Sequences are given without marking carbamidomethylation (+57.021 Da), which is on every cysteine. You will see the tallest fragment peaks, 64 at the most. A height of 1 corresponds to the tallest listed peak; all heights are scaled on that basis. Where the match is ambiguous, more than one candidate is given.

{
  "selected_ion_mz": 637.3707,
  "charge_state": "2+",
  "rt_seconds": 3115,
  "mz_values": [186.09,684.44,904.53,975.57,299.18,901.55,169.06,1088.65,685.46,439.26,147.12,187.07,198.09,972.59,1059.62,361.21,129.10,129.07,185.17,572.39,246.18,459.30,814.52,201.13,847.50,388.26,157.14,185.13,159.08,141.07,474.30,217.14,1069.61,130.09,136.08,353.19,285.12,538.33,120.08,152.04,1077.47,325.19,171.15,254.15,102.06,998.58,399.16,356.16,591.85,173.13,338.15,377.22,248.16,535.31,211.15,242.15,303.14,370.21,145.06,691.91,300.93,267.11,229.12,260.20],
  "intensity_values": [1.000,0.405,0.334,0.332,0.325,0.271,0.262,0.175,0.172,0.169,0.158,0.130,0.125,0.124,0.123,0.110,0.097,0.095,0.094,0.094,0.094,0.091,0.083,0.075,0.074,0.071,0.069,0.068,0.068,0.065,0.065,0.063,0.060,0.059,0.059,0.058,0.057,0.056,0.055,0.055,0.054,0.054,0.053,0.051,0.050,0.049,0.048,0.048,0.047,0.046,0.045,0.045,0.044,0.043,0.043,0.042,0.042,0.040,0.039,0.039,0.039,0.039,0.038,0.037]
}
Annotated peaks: {"147.12": "y1", "246.18": "y2", "361.21": "y3", "474.30": "y4", "684.44": "y6", "847.50": "y7", "904.53": "y8", "975.57": "y9", "1088.65": "y10", "186.09": "b2", "299.18": "b3", "370.21": "b4", "129.10": "y1-H2O", "130.09": "y1-NH3", "169.06": "b2-NH3", "353.19": "b4-NH3", "129.07": "int(AG)", "157.14": "int(LA-CO)", "185.13": "int(LA)", "201.13": "int(ID-CO)", "211.15": "int(PL)", "229.12": "int(ID)", "242.15": "int(QL)", "439.26": "int(PLID)", "538.33": "int(PLIDV)", "136.08": "imm. Y"}
Candidate sequences:
1) GQLAGYPLIDVK	secure, 99%
Formula: C59H96N14O17
Error: +15.0 ppm
Bond coverage: 9 of 11
Source protein: Elongation factor G (fusA, A0A1D2JVD7)
Taxon: Brochothrix thermosphacta
Precursor neutral mass: 1272.727 Da

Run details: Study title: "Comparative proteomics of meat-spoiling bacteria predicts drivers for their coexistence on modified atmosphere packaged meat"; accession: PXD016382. Sample details: material: bacterial cells; medium: meat simulation medium; time: exponential growth phase. Protease for the digest: trypsin. MS2 spectra: HCD, acquired on Q Exactive HF-X.